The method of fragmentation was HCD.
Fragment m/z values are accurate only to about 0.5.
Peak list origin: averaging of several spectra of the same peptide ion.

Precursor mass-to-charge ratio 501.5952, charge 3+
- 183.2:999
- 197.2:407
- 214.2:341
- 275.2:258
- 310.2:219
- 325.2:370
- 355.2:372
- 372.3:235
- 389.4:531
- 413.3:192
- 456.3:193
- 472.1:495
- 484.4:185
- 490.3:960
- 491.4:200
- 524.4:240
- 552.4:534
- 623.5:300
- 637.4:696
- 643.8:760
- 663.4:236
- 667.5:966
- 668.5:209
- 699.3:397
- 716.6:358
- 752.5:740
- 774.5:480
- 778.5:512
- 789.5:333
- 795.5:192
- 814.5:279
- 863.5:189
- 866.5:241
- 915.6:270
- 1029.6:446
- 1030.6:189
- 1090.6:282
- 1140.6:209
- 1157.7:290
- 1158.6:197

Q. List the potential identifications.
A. AQGRPLQDFTNQK (99%)

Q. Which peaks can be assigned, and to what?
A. b2-NH3 = 183.2 | y2 = 275.2 | y3-NH3 = 372.3 | y3 = 389.4 | b4 = 413.3 | y4 = 490.3 | y4 M+1 = 491.4 | b6 = 623.5 | y5 = 637.4 | y12++ = 716.6 | y6 = 752.5 | y7-NH3 = 863.5 | b8 = 866.5 | y9 = 1090.6

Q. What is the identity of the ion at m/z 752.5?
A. m/z 752.5 is due to y6, that is, the last 6 residues (DFTNQK), charge 1+.

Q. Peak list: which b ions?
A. b4, b6 and b8.

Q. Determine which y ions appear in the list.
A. y2, y3, y4, y5, y6, y9 and y12.